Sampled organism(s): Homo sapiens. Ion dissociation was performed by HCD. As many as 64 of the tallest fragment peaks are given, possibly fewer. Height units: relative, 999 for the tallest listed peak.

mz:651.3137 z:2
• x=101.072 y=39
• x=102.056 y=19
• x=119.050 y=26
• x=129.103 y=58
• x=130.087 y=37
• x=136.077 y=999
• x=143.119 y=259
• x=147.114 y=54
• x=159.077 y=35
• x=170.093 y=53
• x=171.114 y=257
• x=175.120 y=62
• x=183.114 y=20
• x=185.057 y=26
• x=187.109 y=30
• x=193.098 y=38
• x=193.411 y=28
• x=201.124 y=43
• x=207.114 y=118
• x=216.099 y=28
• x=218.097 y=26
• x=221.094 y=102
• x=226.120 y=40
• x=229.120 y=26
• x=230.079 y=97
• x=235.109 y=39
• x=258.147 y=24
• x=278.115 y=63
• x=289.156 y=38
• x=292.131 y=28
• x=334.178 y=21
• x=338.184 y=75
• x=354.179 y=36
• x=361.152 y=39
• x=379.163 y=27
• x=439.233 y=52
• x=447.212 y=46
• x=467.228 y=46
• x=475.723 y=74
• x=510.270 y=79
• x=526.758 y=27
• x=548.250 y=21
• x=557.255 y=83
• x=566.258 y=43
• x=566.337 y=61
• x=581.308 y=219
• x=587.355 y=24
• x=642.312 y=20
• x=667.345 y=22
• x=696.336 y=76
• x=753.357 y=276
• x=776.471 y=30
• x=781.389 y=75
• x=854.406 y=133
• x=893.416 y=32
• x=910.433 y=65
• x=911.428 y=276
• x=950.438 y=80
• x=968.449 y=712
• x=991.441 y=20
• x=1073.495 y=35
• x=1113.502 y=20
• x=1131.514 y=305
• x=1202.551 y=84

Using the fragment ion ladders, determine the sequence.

The 2+ precursor at m/z 651.3137 corresponds to a neutral mass of 1300.613 Da.

y ladder, starting at 19.018 for water plus a proton, read from the C-terminus:
y2 338.184: +319.166 = a mass that would fit R + Y
y3 439.233: +101.049 = T
y4 510.270: +71.037 = A
y5 581.308: +71.038 = A
y6 696.336: +115.028 = D
y7 753.357: +57.021 = G
y8 854.406: +101.049 = T
y9 911.428: +57.022 = G
y10 968.449: +57.021 = G
y11 1131.514: +163.065 = Y
y12 1202.551: +71.037 = A
Interval from the last y ion to the full peptide (MH+): 99.07 = V

For the b series, read from the N-terminus and start from a proton (1.007):
b2 171.114: +170.107 = a mass that would fit A + V, or G + L/I
b3 334.178: +163.064 = Y

So far the sequence reads VAYGGTGDAAT(319.166 Da), with masses in place of the unread parts.

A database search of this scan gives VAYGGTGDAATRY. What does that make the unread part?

RY weighs 319.164, for the gap of 319.166.
Whole peptide: calculated 1300.605 Da, measured 1300.613.

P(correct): 0.99
Assignments: 136.08 is immonium Y; 143.12 is a2; 159.08 is internal GT; 171.11 is b2; 193.10 is internal YG-CO; 207.11 is internal AY-CO; 216.10 is internal GGT; 221.09 is internal YG; 235.11 is internal AY; 278.12 is internal YGG; 292.13 is internal AYG; 334.18 is b3; 338.18 is y2; 379.16 is internal YGGT; 439.23 is y3; 447.21 is y9-H2O^2; 475.72 is y10-H2O^2; 510.27 is y4; 557.26 is y11-H2O^2; 566.26 is y11^2; 581.31 is y5; 642.31 is precursor-H2O^2; 696.34 is y6; 753.36 is y7; 854.41 is y8; 893.42 is y9-H2O; 911.43 is y9; 950.44 is y10-H2O; 968.45 is y10; 1113.50 is y11-H2O; 1131.51 is y11; 1202.55 is y12